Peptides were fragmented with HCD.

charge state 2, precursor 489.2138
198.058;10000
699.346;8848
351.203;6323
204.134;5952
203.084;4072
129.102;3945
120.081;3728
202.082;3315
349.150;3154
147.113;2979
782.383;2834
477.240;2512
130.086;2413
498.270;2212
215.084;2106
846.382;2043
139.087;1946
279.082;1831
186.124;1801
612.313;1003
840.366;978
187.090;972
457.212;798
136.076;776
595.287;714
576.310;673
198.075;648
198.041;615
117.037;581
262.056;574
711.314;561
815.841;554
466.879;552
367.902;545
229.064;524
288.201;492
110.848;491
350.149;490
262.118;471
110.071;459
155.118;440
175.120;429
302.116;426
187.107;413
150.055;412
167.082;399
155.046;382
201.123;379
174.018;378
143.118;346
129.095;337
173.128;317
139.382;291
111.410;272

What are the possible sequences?
1) MM(+15.99)SNFFGK (very likely, 95%)

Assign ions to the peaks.
y1 +K	147.113
y2 +G	204.134
y3 +F	351.203
y4 +F	498.270
y5 +N	612.313
y6 +S	699.346
y7 +M(+15.99)	846.382
b2 +MM(+15.99)	279.082
y1-H2O	129.102
y1-NH3	130.086
y2-H2O	186.124
y2-NH3	187.107
y5-NH3	595.287
y7-CH4SO	782.383
b2-CH4SO	215.084
b3-CH4SO	302.116
precursor-CH4SO++	457.212
SN internal	202.082
NF internal	262.118
SNF internal	349.150
Imm-F	120.081

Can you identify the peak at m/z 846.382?
The annotation at m/z 846.382 is y7, which stands for the last 7 residues (MSNFFGK), charge 1+.